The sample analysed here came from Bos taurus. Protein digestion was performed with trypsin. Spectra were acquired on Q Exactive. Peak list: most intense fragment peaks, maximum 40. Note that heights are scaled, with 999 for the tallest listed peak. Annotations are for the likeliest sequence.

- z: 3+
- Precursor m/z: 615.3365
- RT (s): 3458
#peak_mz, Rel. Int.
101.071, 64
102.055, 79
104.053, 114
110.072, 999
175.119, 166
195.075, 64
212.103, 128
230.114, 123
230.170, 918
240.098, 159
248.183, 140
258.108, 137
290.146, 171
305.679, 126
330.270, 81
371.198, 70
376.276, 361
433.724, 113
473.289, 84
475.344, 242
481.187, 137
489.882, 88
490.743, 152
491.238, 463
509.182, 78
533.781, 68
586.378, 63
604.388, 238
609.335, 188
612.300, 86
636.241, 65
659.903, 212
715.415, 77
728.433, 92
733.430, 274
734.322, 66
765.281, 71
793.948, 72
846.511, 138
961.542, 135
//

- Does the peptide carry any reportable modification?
  Yes. Modification entry: a TMT 6/10/11-plex tag on K5 and a TMT 6/10/11-plex tag on K11.

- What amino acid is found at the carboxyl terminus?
  Residue: lysine (K).

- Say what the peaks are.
  y1 +K(+229.16)	376.28
y2 +V	475.34
y3 +E	604.39
y4 +E	733.43
y5 +L	846.51
y6 +D	961.54
y7++ +K(+229.16)	659.90
y8++ +H	728.43
y9++ +M	793.95
b2 +QE	258.11
y3-H2O	586.38
y4-H2O	715.42
b2-H2O	240.10
b4-NH3	509.18
b5-NH3++	433.72
b6-H2O++	490.74
b6-NH3++	491.24
b8-NH3++	612.30
a1	101.07
a2	230.11
precursor-H2O+++	609.34
K(+229.16)D internal	473.29
immonium E	102.06
immonium M	104.05
immonium H	110.07
intact tag	230.17

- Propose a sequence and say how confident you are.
  QEMHK(+229.16)DLEEVK(+229.16), probability 0.99

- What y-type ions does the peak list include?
  y1, y2, y3, y4, y5, y6, y7, y8 and y9.

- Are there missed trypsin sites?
  The enzyme failed to cut after K5, giving a count of 1.

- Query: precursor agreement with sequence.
  The deviation from the calculated m/z of 615.3378 is -2.1 ppm.